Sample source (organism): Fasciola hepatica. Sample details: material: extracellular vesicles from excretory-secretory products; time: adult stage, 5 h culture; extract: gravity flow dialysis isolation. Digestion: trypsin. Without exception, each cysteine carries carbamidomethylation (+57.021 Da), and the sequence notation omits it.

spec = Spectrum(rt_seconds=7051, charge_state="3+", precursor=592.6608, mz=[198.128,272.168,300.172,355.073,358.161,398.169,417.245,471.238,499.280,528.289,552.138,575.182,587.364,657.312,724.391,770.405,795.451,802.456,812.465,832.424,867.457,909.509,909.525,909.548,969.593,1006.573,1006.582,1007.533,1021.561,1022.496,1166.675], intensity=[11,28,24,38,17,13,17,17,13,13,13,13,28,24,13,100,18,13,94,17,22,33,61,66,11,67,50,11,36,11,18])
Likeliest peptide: LWLDELPPPQAVIER (secure)
Chemical formula: C83H130N20O23; Source protein: IST1 homolog (D915_003299, A0A4E0RBH5); Taxon: Fasciola hepatica; Observed mass: 1774.961 Da
Fragment ions:
mz,ion
770.41,b(6)
812.47,y(7)
1006.57,y(9)
909.51,y(8)
300.17,b(2)
657.31,b(5)
867.46,b(7)
795.45,y(7)-NH3
417.25,y(3)
358.16,internal LDE
499.28,y(4)-NH3
528.29,b(4)